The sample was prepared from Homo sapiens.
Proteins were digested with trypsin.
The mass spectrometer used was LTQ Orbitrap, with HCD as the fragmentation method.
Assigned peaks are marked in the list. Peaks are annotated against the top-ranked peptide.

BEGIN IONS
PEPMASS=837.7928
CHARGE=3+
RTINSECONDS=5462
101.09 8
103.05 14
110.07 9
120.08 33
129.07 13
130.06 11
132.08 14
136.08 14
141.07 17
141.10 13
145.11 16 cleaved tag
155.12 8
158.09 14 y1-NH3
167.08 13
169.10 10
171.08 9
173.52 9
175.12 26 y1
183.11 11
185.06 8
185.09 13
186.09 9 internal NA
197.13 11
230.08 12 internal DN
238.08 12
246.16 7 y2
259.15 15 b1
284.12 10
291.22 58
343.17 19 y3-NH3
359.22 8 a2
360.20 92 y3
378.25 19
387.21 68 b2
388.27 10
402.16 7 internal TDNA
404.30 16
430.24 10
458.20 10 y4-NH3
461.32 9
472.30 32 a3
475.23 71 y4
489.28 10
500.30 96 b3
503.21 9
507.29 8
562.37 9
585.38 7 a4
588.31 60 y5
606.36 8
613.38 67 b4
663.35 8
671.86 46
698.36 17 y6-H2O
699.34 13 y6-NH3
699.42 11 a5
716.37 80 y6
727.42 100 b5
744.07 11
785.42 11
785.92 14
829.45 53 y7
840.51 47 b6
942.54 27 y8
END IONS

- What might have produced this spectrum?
  [+144.1021]-NQILNLTTDNANILLQIDNAR (confidence 99%)

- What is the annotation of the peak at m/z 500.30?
  For m/z 500.30, the assignment is b3: the first 3 residues (NQI), charge 1+.

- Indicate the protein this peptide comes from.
  Keratin, type I cytoskeletal 10 (KRT10, P13645), residues 208 to 228.

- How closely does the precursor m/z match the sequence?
  With a calculated m/z of 837.7931, the error comes to -0.3 ppm.

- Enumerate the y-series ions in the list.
  y1, y2, y3, y4, y5, y6, y7 and y8.